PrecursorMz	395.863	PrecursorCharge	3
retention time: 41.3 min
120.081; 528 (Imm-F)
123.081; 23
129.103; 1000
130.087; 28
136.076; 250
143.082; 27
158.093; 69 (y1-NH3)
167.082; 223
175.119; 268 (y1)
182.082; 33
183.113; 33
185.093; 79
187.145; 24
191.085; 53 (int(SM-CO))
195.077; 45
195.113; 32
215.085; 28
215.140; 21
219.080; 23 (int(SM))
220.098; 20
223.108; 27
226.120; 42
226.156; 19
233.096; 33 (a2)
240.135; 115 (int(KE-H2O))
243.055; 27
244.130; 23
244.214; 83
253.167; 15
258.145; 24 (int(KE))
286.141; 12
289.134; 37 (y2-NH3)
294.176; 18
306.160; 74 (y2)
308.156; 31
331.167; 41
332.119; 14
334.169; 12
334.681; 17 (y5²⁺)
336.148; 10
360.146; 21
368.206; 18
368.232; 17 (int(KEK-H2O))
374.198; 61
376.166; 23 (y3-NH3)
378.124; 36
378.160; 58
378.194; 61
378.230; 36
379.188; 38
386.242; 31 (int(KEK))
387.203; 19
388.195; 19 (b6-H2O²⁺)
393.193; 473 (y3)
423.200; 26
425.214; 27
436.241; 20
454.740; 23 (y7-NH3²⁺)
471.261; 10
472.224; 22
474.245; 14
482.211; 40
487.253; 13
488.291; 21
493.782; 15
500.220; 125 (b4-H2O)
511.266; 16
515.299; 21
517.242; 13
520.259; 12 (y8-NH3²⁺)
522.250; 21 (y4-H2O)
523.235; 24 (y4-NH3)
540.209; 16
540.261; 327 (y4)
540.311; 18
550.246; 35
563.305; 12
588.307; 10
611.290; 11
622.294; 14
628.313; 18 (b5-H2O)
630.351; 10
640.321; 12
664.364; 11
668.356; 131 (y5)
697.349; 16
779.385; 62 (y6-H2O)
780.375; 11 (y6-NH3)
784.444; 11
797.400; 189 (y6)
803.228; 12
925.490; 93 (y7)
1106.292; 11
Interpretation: EMKEKFSMR
Confidence: secure
Calculated monoisotopic mass: 1184.5682 Da; Intensity explained: 48%; Bond coverage: 7 of 8; Source protein: Ski-like protein (SKIL, P12757); Species: Homo sapiens; Measured neutral mass: 1184.567 Da

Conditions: Sample from Homo sapiens. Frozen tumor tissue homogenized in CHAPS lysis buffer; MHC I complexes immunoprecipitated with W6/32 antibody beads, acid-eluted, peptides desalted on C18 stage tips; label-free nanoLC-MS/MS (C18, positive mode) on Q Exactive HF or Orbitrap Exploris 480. Recorded for this sample: material: lung tumor tissue; clinical group: non-small cell lung carcinoma; extract: MHC class I immunoprecipitation (W6/32), eluted peptides. No enzymatic digestion preceded the measurement of these peptides.